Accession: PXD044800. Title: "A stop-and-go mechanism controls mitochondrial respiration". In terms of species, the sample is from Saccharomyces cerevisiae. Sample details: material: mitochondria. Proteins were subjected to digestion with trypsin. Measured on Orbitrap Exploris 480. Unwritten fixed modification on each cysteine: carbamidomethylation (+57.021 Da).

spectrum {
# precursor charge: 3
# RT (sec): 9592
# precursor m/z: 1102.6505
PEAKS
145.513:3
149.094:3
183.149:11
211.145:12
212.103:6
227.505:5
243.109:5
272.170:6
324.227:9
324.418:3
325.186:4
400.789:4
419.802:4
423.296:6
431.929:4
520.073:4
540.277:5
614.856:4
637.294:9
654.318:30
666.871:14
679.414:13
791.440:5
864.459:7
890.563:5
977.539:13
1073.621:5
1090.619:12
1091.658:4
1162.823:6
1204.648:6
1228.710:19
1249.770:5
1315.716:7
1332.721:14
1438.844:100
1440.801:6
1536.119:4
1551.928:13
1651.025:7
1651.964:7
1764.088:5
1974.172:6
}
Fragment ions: y2 +PR = 272.17; y7 = 791.44; y11 = 1228.71; y11^2 = 614.86; y13 +PI = 1438.84; y14 +I = 1551.93; y15 +V = 1651.03; y16 +L = 1764.09; b2 +NP = 212.10; b6 = 654.32; b8 +PL = 864.46; b9 +L = 977.54; b10 +I = 1090.62; b11 +N = 1204.65; b12 +Q = 1332.72; b6-NH3 = 637.29; b12-NH3 = 1315.72; int. IP-CO = 183.15; int. IP = 211.15; int. NQ = 243.11; int. IPL = 324.23; int. NIP = 325.19; int. PLLV = 423.30; int. PNTNI = 540.28; int. PLLINQ = 679.41
Candidate peptides: {"NPNTNIPLLINQPLLVIPIPNLIGFTTIPR": "90%"}
Modifications: none; Monoisotopic mass: 3304.9275 Da; Error: +0.7 ppm; Backbone bonds with an ion: 14 of 29; Protein match: Mitochondrial import inner membrane translocase subunit TIM54 (TIM54, P47045); Protein positions: 358-387; Order not shown by the fragments: N1-P2, N3-I6, P7-L8, P13-L14, P18-I19, P20-I23, G24-I28, P29-R30